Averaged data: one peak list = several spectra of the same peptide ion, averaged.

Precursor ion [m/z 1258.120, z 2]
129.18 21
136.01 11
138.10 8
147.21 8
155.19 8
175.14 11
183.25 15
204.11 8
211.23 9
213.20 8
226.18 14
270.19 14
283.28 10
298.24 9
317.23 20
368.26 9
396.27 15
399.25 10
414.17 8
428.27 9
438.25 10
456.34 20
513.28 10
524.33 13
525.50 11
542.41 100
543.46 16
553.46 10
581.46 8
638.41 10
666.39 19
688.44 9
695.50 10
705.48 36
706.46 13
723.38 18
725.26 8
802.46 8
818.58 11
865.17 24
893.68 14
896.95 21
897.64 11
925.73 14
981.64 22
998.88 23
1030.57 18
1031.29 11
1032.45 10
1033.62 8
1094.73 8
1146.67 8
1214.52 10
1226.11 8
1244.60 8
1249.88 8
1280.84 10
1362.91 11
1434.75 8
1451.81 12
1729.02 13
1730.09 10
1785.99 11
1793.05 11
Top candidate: GPDGEPIGPPM[+15.9949]GNWIYLYPQGLK
Assignment confidence: 0.99
Modifications: oxidation on M11; Calculated mass: 2514.2253 Da; Matched intensity: 59%; Order not shown by the fragments: G1-P2, G4-E5, P6-I7, P9-M11, G12-N13, P19-Q20, G21-L22
Peak identities: y1-H2O at 129.18, immonium Y at 136.01, b2-NH3 at 138.10, y1 at 147.21, b2 at 155.19, b3 at 270.19, y3 at 317.23, a5 at 428.27, b5-H2O at 438.25, b5 at 456.34, y5-H2O at 524.33, y5 at 542.41, y5 M+1 at 543.46, a7 at 638.41, b7 at 666.39, y6-NH3 at 688.44, a8 at 695.50, y6 at 705.48, y6 M+1 at 706.46, b8 at 723.38, b9-H2O at 802.46, y7 at 818.58, y15++ at 896.95, y16++ at 925.73, y8 at 981.64, y18++ at 1030.57, y9 at 1094.73, y10 at 1280.84, y12-NH3 at 1434.75, y12 at 1451.81, y15 at 1793.05

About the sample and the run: Species: Zea mays. Fragmented by HCD. Fragments were measured at unit resolution, so match them within 0.5 m/z.